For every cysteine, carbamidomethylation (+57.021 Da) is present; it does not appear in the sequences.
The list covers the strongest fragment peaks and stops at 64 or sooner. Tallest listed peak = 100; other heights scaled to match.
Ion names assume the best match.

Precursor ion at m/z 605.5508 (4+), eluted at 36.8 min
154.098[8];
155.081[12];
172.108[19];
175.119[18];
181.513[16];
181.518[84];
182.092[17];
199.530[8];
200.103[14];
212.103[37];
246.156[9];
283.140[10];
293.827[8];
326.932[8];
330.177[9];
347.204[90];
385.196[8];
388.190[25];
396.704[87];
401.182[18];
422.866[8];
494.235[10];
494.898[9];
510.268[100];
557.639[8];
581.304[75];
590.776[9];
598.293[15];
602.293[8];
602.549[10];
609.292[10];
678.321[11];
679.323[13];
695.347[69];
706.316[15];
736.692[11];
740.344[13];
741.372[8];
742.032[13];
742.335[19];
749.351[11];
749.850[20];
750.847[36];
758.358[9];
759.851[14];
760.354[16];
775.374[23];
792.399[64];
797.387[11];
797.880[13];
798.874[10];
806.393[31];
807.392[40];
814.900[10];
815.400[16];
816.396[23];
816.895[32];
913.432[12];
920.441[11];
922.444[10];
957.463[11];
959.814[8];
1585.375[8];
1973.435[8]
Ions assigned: y1+ (175.119) | y2+ (246.156) | y3+ (347.204) | y4+ (510.268) | y5+ (581.304) | y6+ (695.347) | y7+ (792.399) | y7++ (396.704) | b2+ (200.103) | y3-NH3+ (330.177) | y6-NH3+ (678.321) | y7-NH3+ (775.374) | y7-NH3++ (388.190) | b2-H2O+ (182.092) | a2+ (172.108) | internal PN (212.103) | internal PNA (283.140)
Top hit: QAPWKSEQTHSFSLPNAYTAR (prob. 0.90)
Molecular formula: C108H159N31O33
Share of listed intensity explained: 49%
Bond coverage: 8 of 20
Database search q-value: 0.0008

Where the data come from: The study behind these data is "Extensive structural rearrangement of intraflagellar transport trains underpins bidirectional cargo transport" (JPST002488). Organism(s): Chlamydomonas reinhardtii. Sample details: strain: CC-4422 (dhc1b-3, mt+); genotype: dhc1b-3 temperature-sensitive dynein-2 heavy chain mutant; material: cilia; treatment: 34 °C for 10 hours, in situ DSSO cross-linking; medium: Tris-acetate-phosphate (TAP); extract: DSSO cross-linked peptides, size exclusion chromatography fraction; fraction: SEC C4. The digest was prepared with trypsin. The instrument in this experiment was Orbitrap Eclipse.